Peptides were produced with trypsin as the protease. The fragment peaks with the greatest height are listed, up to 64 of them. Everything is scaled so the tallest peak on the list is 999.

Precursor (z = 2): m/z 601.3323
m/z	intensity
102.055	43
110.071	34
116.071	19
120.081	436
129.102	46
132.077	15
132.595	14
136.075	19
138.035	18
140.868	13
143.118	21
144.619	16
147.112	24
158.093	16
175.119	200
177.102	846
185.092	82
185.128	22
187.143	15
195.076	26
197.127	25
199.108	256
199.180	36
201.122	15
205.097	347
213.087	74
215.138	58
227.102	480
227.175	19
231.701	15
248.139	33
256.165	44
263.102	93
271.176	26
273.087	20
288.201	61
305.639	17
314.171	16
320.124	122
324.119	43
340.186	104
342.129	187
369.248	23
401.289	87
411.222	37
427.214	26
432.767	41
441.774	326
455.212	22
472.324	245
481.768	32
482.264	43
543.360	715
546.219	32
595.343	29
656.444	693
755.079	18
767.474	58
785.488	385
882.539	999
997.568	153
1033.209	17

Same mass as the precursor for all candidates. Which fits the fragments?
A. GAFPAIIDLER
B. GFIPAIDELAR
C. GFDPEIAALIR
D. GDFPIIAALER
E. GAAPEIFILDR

Select C (GFDPEIAALIR). The counts of b and y ions that match are 1 for A, 3 for B, 13 for C, 5 for D and 1 for E.

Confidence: very strong
Fragment matches:
175.12,y1
288.20,y2
401.29,y3
472.32,y4
543.36,y5
656.44,y6
785.49,y7
882.54,y8
441.77,y8++
997.57,y9
205.10,b2
320.12,b3
546.22,b5
158.09,y1-NH3
271.18,y2-NH3
767.47,y7-H2O
432.77,y8-H2O++
177.10,a2
185.09,internal DP-CO
185.13,internal IA
199.11,internal PE-CO
199.18,internal LI-CO
213.09,internal DP
227.10,internal PE
227.18,internal LI
256.17,internal IAA
263.10,internal FD
314.17,internal EIA
324.12,internal DPE-H2O
340.19,internal PEI
342.13,internal DPE
369.25,internal IAAL
411.22,internal PEIA
455.21,internal DPEI
482.26,internal PEIAA
595.34,internal PEIAAL
102.06,imm. E
120.08,imm. F